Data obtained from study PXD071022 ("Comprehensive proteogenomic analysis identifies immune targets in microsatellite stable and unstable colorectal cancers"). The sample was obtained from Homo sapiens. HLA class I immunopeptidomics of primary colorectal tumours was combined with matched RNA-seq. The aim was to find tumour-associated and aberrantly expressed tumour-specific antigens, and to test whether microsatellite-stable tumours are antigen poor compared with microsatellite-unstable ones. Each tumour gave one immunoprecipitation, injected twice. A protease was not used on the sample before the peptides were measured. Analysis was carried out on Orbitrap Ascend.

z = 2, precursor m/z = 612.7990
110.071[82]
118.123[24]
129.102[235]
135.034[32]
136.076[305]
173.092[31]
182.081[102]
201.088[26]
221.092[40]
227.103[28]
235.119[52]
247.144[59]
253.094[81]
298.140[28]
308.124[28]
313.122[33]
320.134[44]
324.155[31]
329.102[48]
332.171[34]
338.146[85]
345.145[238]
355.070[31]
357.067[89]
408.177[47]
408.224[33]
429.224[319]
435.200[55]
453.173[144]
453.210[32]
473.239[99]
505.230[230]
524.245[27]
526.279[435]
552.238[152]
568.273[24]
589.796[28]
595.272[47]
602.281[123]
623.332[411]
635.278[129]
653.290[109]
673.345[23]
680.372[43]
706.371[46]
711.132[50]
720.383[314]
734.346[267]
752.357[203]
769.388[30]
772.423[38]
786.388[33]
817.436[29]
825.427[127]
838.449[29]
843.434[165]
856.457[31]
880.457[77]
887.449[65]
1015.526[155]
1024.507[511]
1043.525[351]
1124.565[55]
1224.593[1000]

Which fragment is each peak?
* 182.081 = y1
* 345.145 = y2
* 473.239 = y3
* 772.423 = y6
* 887.449 = y7
* 1024.507 = y8
* 201.088 = b2
* 338.146 = b3
* 453.173 = b4
* 552.238 = b5
* 653.290 = b6
* 752.357 = b7
* 880.457 = b8
* 1043.525 = b9
* 568.273 = y9-H2O^2
* 320.134 = b3-H2O
* 635.278 = b6-H2O
* 734.346 = b7-H2O
* 173.092 = a2
* 524.245 = a5
* 1015.526 = a9
* 1224.593 = prec
* 453.210 = int. HDVT
* 110.071 = imm(H)
* 136.076 = imm(Y)

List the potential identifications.
#1 AEHDVTVKYY (prob. 99%)
Apparently also in the isolation window: HPPPPPPPPEY/2 at m/z 612.81, with b2 235.119, b3 332.171, y3 408.177, b4 429.224, y4 505.230, b5 526.279, y5 602.281, b6 623.332, b7 720.383, b8 817.436